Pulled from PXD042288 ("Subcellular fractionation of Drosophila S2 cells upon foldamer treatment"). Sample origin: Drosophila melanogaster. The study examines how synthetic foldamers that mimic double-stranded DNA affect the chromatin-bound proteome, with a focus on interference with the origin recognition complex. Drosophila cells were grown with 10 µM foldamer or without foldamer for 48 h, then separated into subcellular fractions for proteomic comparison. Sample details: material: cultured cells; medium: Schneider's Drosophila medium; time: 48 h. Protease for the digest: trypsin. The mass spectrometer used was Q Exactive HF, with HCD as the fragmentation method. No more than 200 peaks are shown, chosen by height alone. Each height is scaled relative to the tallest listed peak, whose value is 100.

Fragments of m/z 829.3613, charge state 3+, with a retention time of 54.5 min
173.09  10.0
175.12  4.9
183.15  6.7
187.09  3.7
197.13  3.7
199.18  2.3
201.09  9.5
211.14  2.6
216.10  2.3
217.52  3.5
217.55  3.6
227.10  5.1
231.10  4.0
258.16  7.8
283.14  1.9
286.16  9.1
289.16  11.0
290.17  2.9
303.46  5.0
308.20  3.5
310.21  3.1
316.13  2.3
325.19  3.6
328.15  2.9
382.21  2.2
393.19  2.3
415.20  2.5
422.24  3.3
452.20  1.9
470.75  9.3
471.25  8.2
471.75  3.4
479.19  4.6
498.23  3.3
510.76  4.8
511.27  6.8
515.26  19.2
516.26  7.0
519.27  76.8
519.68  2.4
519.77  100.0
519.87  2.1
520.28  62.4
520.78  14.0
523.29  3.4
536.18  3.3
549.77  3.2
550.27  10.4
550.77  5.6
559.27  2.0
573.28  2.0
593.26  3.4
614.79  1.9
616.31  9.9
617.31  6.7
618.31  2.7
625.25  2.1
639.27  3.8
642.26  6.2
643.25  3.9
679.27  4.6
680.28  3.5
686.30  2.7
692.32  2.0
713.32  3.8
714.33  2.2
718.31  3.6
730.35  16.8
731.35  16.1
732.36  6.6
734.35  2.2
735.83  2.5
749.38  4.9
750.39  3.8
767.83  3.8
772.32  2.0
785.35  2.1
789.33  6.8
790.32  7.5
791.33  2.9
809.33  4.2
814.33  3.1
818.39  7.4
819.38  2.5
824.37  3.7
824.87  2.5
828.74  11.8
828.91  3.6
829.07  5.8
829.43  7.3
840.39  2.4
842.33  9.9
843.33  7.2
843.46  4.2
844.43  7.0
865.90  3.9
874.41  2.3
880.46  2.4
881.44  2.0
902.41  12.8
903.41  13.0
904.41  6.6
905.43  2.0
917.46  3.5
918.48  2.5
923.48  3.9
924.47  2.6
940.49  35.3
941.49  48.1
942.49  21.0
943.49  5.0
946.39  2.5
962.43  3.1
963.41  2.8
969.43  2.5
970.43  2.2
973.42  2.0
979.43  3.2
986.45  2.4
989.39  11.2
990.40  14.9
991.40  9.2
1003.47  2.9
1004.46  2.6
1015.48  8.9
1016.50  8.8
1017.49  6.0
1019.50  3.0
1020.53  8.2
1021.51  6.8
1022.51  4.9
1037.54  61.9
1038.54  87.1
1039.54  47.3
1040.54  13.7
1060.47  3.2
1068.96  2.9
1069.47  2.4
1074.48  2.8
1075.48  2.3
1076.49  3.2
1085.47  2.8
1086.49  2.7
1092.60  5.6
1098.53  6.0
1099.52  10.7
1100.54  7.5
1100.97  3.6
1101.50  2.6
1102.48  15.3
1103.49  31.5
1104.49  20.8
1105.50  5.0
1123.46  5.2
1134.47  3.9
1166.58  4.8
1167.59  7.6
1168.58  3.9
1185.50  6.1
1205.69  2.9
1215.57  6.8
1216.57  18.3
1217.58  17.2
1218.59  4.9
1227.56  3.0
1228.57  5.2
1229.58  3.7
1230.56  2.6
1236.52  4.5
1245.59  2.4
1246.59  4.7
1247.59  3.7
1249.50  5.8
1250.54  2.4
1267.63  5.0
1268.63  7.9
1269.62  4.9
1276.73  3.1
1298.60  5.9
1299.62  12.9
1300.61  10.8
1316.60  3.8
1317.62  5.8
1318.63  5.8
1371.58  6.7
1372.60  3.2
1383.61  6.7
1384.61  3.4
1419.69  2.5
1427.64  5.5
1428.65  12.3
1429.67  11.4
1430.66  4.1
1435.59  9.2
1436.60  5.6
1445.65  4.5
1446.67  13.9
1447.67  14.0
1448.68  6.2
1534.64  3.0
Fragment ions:
y1: 175.12
y3: 393.19
y6: 809.33
y7: 946.39
y9: 1134.47
y10: 1249.50
y10^2+: 625.25
y12: 1435.59
y12^2+: 718.31
y13: 1534.64
y13^2+: 767.83
y14^2+: 824.37
y16^2+: 979.43
y18^2+: 1100.97
b2: 286.16
b3: 415.20
b5: 692.32
y12-CH4SO^2+: 686.30
y13-CH4SO^2+: 735.83
y19-NH3^2+: 1185.50
a2: 258.16
y14^2+ isotope: 824.87
y12 isotope: 1436.60
Rank 1: VWENYM[Oxidation]LVSVDTSHWDDAM[Oxidation]R
Estimated confidence: highly likely, 90%
Modifications: oxidation on M6 and oxidation on M19; Monoisotopic mass: 2485.0678 Da; Precursor mass error: -2.3 ppm; Matched intensity: 6%; Residues the ladder does not order: V1-W2, S9-V10, T12-S13, W15-D17, A18-M19
Another precursor seems to contribute: FSEERTEEDIFWVGEEEQVK/3 at m/z 829.38, with y7 818.39, y8 917.46, b9 1123.46, b11 1383.61